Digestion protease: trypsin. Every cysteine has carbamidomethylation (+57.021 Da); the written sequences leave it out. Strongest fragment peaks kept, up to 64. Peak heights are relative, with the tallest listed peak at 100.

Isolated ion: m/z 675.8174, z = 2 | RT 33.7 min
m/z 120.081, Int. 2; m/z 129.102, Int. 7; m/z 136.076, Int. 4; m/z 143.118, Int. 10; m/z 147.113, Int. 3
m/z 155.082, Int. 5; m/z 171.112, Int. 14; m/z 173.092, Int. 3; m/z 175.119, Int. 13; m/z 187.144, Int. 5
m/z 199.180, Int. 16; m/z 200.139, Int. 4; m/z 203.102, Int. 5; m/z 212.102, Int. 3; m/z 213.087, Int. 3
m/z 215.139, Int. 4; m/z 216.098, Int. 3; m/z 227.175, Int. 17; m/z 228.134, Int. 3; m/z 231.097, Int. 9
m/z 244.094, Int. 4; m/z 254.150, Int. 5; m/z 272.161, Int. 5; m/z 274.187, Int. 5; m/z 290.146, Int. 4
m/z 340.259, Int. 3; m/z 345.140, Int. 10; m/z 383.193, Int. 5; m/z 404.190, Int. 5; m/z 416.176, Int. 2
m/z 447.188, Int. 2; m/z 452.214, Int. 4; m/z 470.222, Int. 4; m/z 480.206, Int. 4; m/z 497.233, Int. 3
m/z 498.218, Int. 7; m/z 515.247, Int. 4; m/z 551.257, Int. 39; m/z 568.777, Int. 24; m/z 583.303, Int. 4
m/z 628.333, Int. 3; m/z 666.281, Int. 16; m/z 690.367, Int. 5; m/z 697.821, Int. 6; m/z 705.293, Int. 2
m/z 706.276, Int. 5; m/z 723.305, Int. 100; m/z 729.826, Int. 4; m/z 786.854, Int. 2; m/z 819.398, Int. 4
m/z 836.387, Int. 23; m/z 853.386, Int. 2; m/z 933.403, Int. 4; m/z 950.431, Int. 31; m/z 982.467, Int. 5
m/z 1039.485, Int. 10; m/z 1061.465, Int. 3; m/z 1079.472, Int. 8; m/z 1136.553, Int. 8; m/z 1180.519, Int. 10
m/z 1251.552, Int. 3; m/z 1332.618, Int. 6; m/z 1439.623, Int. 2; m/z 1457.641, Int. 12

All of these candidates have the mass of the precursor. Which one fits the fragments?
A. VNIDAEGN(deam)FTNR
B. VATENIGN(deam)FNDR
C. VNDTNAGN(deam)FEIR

Option B. Count the b and y ions that match: 2 for A, 15 for B and 2 for C.

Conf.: 99%
Peak labels: 120.08: F immonium | 143.12: a2 | 155.08: int(AT-H2O) | 171.11: b2 | 173.09: int(AT) | 175.12: y1 | 200.14: int(NI-CO) | 203.10: int(TE-CO) | 213.09: int(TE-H2O) | 216.10: int(EN-CO) | 228.13: int(NI) | 231.10: int(TE) | 244.09: int(EN) | 254.15: b3-H2O | 272.16: b3 | 290.15: y2 | 345.14: int(TEN) | 383.19: b4-H2O | 404.19: y3 | 416.18: int(ATEN) | 497.23: b5-H2O | 498.22: b5-NH3 | 515.25: b5 | 551.26: y4 | 628.33: b6 | 666.28: y5 | 705.29: y6-H2O | 706.28: y6-NH3 | 723.31: y6 | 836.39: y7 | 933.40: y8-NH3 | 950.43: y8 | 1061.47: y9-H2O | 1079.47: y9 | 1180.52: y10 | 1251.55: y11